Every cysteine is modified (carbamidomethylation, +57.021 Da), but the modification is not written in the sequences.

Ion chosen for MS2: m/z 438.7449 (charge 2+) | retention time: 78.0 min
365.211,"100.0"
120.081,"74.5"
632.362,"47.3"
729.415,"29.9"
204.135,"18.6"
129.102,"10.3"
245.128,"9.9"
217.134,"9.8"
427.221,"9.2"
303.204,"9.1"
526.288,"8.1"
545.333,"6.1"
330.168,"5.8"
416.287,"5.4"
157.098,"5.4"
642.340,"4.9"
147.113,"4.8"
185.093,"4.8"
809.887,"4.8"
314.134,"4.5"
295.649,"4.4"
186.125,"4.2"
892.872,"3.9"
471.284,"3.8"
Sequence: FPSEIVGK
Match probability: 0.99
Modified residues: none; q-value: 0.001; Protein's organism: Homo sapiens; Specificity: one end was not made by the enzyme
What each peak is: 147.113 = y1 +K, 204.135 = y2 +G, 303.204 = y3 +V, 416.287 = y4 +I, 545.333 = y5 +E, 632.362 = y6 +S, 729.415 = y7 +P, 365.211 = y7 2+, 245.128 = b2 +FP, 129.102 = y1-H2O, 186.125 = y2-H2O, 217.134 = a2, 157.098 = internal-VG, 185.093 = internal-PS, 314.134 = internal-PSE, 330.168 = internal-SEI, 427.221 = internal-PSEI, 526.288 = internal-PSEIV, 120.081 = immonium F

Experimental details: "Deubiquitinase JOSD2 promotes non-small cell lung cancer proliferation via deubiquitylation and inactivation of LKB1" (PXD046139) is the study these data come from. The sample under study is from Homo sapiens. Sample conditions: material: cell lysate affinity pull-down. Proteolytic enzyme: trypsin. MS2 spectra: HCD, acquired on Q Exactive Plus.